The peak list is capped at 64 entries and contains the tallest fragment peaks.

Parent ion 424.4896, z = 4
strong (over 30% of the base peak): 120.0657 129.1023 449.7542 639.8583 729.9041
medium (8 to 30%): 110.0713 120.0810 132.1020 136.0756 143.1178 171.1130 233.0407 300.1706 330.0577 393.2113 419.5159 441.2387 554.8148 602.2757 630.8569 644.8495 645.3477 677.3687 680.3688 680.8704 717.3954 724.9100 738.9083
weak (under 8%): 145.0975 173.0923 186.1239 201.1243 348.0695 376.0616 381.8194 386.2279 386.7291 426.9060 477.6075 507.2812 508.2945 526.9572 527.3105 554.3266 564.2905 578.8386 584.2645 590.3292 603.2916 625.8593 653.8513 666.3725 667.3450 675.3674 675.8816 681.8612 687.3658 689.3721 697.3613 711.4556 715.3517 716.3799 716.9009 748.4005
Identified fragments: 110.0713: immonium H; 120.0657: y1; 143.1178: a2; 171.1130: b2; 201.1243: y2-18; 426.9060: b13^3+; 554.3266: b10^2+; 630.8569: b13-18^2+; 639.8583: b13^2+; 653.8513: y13-18^2+; 711.4556: b7; 729.9041: b15-18^2+; 738.9083: b15^2+
Likeliest peptide: VATVRALKMHGGGPTVT [90%]
Chemical formula: C73H127N23O21S; Calculated mass: 1693.9298 Da; Precursor error: -0.3 ppm; Share of listed intensity explained: 30%; Source protein: C-1-tetrahydrofolate synthase, cytoplasmic (MTHFD1, P11586); Protein positions: 698-714; Protein's organism: Homo sapiens; Precursor neutral mass: 1693.929 Da; Residues whose order the peaks leave open: V1-A2, T3-L7, K8-H10, P14-T15

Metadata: The study's record names Escherichia coli and Homo sapiens. Sample details: strain: A549; material: cells. Digestion: none; peptides measured without protease treatment. Setup: Orbitrap Exploris 480, HCD.